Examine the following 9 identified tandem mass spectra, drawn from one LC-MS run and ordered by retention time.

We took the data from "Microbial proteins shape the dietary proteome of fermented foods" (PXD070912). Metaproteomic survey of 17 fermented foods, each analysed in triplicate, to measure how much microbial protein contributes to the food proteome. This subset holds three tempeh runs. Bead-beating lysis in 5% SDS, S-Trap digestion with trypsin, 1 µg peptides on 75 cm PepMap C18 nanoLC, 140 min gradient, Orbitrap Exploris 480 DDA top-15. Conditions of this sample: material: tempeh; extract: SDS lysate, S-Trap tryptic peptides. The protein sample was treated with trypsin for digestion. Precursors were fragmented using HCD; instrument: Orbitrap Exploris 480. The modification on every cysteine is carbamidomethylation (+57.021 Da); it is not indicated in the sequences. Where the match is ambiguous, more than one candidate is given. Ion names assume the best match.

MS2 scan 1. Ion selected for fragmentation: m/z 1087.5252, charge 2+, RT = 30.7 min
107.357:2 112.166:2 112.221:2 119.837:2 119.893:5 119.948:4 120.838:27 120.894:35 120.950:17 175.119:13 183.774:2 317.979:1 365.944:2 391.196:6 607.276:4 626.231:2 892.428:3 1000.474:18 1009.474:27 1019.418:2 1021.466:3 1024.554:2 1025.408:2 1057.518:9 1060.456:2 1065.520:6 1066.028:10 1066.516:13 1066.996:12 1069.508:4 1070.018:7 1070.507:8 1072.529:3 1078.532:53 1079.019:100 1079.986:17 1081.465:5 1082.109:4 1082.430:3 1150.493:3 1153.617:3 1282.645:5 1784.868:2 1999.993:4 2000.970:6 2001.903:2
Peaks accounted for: 1079.019 [precursor-NH3^2], 1078.532 [precursor-H2O^2], 1000.474 [b18^2], 175.119 [y1], 391.196 [y3], 1282.645 [b12], 607.276 [y5], 892.428 [y7], 1021.466 [y8], 1153.617 [b11], 1150.493 [y9], 1024.554 [b10]
Peptide: GGGTQKPIREEERESESER, high
Monoisotopic mass: 2173.0360 Da
Share of listed intensity explained: 46%
Bond coverage: 6 of 18
Measured neutral mass: 2173.036 Da

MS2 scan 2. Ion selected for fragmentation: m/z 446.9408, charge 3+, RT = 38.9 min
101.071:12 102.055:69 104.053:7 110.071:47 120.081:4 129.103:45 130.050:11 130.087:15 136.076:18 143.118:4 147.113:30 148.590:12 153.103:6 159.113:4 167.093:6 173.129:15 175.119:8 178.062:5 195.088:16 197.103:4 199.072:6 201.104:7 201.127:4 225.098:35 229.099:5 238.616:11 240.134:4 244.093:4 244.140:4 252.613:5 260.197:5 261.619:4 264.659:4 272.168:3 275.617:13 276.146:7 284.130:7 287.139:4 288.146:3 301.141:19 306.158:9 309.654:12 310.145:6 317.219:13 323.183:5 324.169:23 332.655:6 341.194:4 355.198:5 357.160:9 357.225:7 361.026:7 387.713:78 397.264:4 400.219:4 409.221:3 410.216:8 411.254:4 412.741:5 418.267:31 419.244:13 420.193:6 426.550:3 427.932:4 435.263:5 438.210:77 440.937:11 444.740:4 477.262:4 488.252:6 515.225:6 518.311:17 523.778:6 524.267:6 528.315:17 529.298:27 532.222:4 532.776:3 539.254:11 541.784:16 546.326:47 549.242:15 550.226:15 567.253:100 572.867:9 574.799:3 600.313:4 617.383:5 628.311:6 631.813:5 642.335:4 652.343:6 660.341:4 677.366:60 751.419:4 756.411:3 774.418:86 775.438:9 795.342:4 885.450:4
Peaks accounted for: 110.071 [immonium H], 518.311 [y4], 195.088 [b2], 419.244 [y3], 440.937 [precursor-H2O^3], 572.867 [y10^2], 306.158 [y2], 175.119 [y1], 104.053 [immonium M], 167.093 [a2], 323.183 [b3], 617.383 [y5], 411.254 [b8^2], 427.932 [y11^3]
Peptide: GHKIKGTVVLMR, high
Monoisotopic mass: 1337.7966 Da
Share of listed intensity explained: 12%
Bond coverage: 8 of 11
Measured neutral mass: 1337.801 Da

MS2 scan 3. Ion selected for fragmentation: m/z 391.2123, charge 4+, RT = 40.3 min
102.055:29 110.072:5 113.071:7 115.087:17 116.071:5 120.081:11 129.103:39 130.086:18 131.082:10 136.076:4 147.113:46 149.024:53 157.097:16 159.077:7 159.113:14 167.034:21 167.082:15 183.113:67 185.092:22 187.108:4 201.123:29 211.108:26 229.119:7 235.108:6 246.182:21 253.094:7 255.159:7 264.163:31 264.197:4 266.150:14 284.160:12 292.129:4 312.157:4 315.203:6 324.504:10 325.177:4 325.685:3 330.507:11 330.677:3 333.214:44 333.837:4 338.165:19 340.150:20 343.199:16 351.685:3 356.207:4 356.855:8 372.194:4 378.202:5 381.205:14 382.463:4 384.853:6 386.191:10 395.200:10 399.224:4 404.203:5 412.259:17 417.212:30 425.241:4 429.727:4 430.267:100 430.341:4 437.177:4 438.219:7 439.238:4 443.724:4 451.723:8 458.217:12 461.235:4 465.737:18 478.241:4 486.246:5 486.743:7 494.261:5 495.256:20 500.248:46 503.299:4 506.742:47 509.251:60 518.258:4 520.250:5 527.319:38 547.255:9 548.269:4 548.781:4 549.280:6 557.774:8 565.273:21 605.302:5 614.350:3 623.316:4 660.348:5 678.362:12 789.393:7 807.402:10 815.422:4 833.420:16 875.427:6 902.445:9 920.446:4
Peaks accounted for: 430.267 [y4], 509.251 [b9-H2O^2], 147.113 [y1], 333.214 [y3], 129.103 [y1-H2O], 527.319 [y5], 264.163 [y5^2], 417.212 [b7-H2O^2], 102.055 [a1], 201.123 [a2], 211.108 [b2-H2O], 185.092 [internal PS], 246.182 [y2], 340.150 [b3-H2O], 130.086 [y1-NH3], 465.737 [b8-H2O^2], 412.259 [y4-H2O], 157.097 [internal PS-CO], 833.420 [b7-H2O], 167.082 [internal PS-H2O], 266.150 [internal PSV-H2O], 159.113 [internal SV-CO], 284.160 [internal PSV], 253.094 [internal HD], 255.159 [y5-H2O^2], 229.119 [b2], 315.203 [y3-H2O], 110.072 [immonium H], 356.207 [y7^2], 518.258 [b9^2], 478.241 [internal KHDP], 187.108 [internal SV], 437.177 [internal HDPS], 614.350 [y6]
Peptide: EVELKHDPSPPSVK, very high
Monoisotopic mass: 1560.8148 Da
Share of listed intensity explained: 52%
Bond coverage: 8 of 13
Measured neutral mass: 1560.820 Da

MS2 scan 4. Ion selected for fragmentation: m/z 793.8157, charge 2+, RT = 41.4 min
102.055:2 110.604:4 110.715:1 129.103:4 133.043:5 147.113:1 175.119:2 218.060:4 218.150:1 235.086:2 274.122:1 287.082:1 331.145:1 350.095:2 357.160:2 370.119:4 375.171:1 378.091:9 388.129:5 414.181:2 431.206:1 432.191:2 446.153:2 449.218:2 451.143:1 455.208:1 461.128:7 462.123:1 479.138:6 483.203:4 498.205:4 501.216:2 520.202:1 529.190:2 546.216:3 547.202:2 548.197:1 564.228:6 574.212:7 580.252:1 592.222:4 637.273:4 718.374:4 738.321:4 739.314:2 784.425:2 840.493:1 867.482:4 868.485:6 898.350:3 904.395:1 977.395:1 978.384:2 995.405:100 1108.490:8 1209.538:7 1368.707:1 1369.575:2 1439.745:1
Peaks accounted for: 995.405 [y9], 378.091 [b3], 1108.490 [y10], 1209.538 [y11], 461.128 [b4-H2O], 574.212 [b5-H2O], 564.228 [a5], 479.138 [b4], 133.043 [a1], 637.273 [y6], 592.222 [b5], 218.060 [b2], 498.205 [y9^2], 738.321 [y7], 898.350 [y8], 357.160 [internal CTL-H2O], 978.384 [y9-NH3], 1369.575 [y12], 350.095 [a3], 432.191 [internal GCTL], 175.119 [y1], 977.395 [y9-H2O], 580.252 [y5], 375.171 [internal CTL], 451.143 [a4]
Peptide: CGCTLPCTGGSTCR, very high
Monoisotopic mass: 1585.6106 Da
Share of listed intensity explained: 72%
Bond coverage: 9 of 13
Measured neutral mass: 1585.617 Da

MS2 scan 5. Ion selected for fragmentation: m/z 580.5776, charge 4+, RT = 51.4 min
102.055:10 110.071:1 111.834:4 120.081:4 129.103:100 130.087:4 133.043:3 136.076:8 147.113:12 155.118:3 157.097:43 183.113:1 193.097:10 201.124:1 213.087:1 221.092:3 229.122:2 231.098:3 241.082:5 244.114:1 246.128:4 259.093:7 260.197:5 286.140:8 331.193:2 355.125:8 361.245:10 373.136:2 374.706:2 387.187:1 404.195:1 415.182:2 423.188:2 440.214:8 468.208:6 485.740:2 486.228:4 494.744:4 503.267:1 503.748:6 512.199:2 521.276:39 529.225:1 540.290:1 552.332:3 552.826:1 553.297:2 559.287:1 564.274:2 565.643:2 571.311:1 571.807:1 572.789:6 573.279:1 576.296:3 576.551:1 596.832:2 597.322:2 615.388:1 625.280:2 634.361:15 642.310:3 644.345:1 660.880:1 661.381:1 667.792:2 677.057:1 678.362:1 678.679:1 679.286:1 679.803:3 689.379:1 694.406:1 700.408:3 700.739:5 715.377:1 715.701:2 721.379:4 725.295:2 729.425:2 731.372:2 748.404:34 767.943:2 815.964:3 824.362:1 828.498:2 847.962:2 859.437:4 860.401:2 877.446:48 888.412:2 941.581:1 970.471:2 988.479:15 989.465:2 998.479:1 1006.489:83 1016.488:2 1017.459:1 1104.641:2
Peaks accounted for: 129.103 [y1-H2O], 147.113 [y1], 193.097 [a2], 136.076 [immonium Y], 700.739 [y19^3 isotope], 130.087 [y1-NH3], 700.408 [y19^3], 815.964 [y15^2], 576.296 [b5], 221.092 [b2], 1104.641 [y9], 828.498 [y7], 729.425 [y6], 941.581 [y8], 689.379 [b6], 552.826 [y9^2], 615.388 [y5], 661.381 [a6], 694.406 [y12-H2O^2]
Peptide: GYAQRIPAGTTVYLVNPDKKK, high
Monoisotopic mass: 2318.2747 Da
Share of listed intensity explained: 26%
Bond coverage: 9 of 20
Measured neutral mass: 2318.281 Da

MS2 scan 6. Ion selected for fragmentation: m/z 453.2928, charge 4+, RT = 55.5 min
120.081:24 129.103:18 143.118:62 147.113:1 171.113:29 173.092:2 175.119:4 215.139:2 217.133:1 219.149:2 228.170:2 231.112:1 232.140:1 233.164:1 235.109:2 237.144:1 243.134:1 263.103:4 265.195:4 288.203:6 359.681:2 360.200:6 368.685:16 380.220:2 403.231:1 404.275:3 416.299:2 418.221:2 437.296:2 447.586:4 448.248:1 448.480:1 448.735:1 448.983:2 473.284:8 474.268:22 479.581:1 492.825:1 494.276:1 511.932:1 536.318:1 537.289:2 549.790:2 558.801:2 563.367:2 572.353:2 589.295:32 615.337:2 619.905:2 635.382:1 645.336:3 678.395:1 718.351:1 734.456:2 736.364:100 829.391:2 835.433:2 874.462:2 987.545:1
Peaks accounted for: 120.081 [immonium F], 473.284 [y4], 360.200 [y3], 175.119 [y1], 619.905 [b11^2], 563.367 [b10^2], 572.353 [y5], 228.170 [b2], 232.140 [y2], 237.144 [y4^2]
Peptide: VKFLKPNKAVIVLQGR, high
Monoisotopic mass: 1809.1353 Da
Share of listed intensity explained: 13%
Bond coverage: 7 of 15
Measured neutral mass: 1809.142 Da
Probable co-eluting peptide: KLEIDDDLKLR, charge 3, m/z 453.26; its peaks: 288.203 [y2], 416.299 [y3], 829.391 [b7], 874.462 [y7], 987.545 [y8]

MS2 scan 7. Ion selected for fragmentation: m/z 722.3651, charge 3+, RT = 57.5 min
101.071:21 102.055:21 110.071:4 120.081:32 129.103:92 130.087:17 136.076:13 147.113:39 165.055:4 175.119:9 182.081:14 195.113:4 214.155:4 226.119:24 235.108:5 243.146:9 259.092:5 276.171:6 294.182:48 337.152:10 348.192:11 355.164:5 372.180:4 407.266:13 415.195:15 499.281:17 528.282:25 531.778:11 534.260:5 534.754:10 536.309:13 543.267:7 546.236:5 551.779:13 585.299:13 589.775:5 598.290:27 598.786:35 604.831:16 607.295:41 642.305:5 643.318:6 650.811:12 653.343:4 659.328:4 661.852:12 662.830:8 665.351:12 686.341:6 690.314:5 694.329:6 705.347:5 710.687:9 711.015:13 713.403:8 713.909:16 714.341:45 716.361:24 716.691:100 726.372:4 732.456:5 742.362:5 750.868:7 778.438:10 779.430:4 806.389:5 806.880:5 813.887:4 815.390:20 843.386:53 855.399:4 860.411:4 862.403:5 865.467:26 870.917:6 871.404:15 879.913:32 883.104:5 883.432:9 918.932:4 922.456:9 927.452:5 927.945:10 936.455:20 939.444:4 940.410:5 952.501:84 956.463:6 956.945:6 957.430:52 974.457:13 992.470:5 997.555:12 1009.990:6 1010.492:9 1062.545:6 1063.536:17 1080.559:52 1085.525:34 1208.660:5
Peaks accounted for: 716.691 [precursor-NH3^3], 129.103 [y1-H2O], 952.501 [y8], 843.386 [b7], 1080.559 [y9], 957.430 [b8], 294.182 [y2], 714.341 [b6], 607.295 [b10^2], 147.113 [y1], 598.786 [b10-NH3^2], 1085.525 [b9], 879.913 [b15^2], 120.081 [immonium F], 598.290 [b10-H2O^2], 865.467 [y7], 528.282 [b4], 716.361 [precursor-H2O^3], 102.055 [immonium E], 101.071 [immonium Q], 936.455 [b16^2], 815.390 [b14^2], 130.087 [y1-NH3], 1063.536 [y9-NH3], 604.831 [y10^2], 871.404 [b15-NH3^2], 415.195 [b3], 536.309 [y4], 407.266 [y3], 585.299 [b5], 665.351 [y5], 661.852 [y11^2], 650.811 [b11^2], 531.778 [y9-H2O^2], 534.754 [b9-NH3^2], 778.438 [y6], 927.945 [b16-NH3^2], 1010.492 [b17^2 isotope], 243.146 [internal NK], 750.868 [b13^2], 543.267 [b9^2], 276.171 [y2-H2O], 1062.545 [y9-H2O], 1009.990 [b17^2], 694.329 [b12^2], 806.880 [b14-NH3^2], 534.260 [b9-H2O^2], 259.092 [internal EE], 927.452 [b16-H2O^2], 940.410 [b8-NH3], 742.362 [b13-NH3^2], 806.389 [b14-H2O^2], 1208.660 [y10], 726.372 [y12^2], 653.343 [y11-NH3^2], 372.180 [internal EEI]
Peptide: REEIGEENKQSSLEEIFK, very high
Monoisotopic mass: 2164.0648 Da
Share of listed intensity explained: 78%
Bond coverage: 15 of 17
Measured neutral mass: 2164.073 Da

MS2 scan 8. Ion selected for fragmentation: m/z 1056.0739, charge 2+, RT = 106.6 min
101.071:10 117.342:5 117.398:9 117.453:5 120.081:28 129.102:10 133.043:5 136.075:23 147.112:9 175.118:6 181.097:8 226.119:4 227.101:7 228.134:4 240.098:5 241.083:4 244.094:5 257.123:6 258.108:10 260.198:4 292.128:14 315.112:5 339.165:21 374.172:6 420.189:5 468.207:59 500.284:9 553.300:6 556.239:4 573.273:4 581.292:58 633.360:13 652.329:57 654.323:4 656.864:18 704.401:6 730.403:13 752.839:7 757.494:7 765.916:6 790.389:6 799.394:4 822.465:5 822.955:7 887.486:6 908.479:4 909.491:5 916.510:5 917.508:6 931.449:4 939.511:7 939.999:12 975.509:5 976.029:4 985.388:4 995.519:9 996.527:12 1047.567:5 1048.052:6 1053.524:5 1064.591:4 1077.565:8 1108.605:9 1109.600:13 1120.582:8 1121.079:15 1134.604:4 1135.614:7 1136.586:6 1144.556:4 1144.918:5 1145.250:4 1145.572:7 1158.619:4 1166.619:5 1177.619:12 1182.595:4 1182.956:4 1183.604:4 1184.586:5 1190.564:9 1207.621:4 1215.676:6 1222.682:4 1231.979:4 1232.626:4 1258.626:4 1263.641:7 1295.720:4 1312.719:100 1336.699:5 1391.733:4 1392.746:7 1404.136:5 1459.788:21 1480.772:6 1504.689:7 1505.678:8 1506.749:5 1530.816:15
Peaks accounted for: 1312.719 [y12], 468.207 [b4], 581.292 [b5], 652.329 [b6], 120.081 [immonium F], 1459.788 [y13], 339.165 [b3], 656.864 [y12^2], 1530.816 [y14], 730.403 [y13^2], 258.108 [internal QE], 129.102 [y1-H2O], 101.071 [immonium Q], 147.112 [y1], 757.494 [y6], 765.916 [y14^2], 1215.676 [y11], 553.300 [a5], 822.465 [y15^2], 240.098 [internal QE-H2O], 244.094 [internal QD], 799.394 [b7], 228.134 [internal VQ], 260.198 [y2], 556.239 [internal PGSAQD]
Peptide: (-17.03)-QVQELAFPGSAQDVERLLK, high
Monoisotopic mass: 2110.1059 Da
Share of listed intensity explained: 50%
Bond coverage: 9 of 18
Measured neutral mass: 2110.133 Da

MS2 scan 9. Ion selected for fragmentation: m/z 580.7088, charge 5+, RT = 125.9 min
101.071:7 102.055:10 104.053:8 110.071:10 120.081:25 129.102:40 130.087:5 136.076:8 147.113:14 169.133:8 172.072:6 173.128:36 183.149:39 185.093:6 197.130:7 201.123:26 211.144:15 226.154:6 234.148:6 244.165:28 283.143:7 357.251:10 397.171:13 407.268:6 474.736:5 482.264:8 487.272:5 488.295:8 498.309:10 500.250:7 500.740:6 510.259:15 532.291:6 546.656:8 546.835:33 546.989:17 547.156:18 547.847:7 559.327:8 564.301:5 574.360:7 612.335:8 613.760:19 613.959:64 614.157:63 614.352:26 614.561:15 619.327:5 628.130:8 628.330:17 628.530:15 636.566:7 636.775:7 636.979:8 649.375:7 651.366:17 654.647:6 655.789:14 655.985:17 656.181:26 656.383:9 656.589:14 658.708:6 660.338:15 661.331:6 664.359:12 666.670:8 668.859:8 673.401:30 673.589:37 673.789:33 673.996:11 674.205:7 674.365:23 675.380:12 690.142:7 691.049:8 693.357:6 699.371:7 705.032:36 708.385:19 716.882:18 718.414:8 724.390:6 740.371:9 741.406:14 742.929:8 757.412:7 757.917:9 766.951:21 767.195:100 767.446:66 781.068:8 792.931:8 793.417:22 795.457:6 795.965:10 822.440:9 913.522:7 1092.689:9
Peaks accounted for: 129.102 [y1-H2O], 705.032 [b18^3], 244.165 [y2], 120.081 [immonium F], 674.365 [y6], 147.113 [y1], 102.055 [immonium E], 498.309 [b4], 357.251 [y3], 559.327 [y5], 781.068 [b20^3], 488.295 [y4], 612.335 [b10^2], 104.053 [immonium M], 724.390 [b6], 226.154 [y2-H2O], 130.087 [y1-NH3]
Peptide: LRIDPELEKEIGAKFEEDLDAMLPK, high
Monoisotopic mass: 2898.5049 Da
Share of listed intensity explained: 17%
Bond coverage: 10 of 24
Measured neutral mass: 2898.508 Da